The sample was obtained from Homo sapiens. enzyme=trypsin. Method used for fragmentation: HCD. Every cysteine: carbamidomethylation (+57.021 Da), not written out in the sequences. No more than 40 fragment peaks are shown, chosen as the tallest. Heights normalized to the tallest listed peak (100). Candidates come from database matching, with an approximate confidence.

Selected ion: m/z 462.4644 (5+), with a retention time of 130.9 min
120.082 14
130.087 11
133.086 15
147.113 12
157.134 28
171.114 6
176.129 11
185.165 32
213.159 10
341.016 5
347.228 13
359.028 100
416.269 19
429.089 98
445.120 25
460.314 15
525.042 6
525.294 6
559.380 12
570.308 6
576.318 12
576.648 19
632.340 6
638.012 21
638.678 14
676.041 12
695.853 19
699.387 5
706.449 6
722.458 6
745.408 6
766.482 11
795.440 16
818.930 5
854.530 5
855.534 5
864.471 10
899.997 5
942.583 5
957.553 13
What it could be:
  IVALNAHTFLRN(+0.98)GGHFVISIK (98%)
Modifications: deamidation on N12 | Calculated monoisotopic mass: 2307.2852 Da | Backbone bonds with an ion: 10 of 20 | Source protein: rRNA 2'-O-methyltransferase fibrillarin (FBL, P22087) | Taxon: Homo sapiens | Observed mass: 2307.286 Da
Labelled peaks: 147.113: y1+ | 347.228: y3+ | 460.314: y4+ | 559.380: y5+ | 706.449: y6+ | 957.553: y9+ | 795.440: y14++ | 576.318: y15+++ | 638.012: y17+++ | 699.387: y19+++ | 213.159: b2+ | 130.087: y1-NH3+ | 185.165: a2+ | 120.082: F immonium | 576.648: y15+++ iso1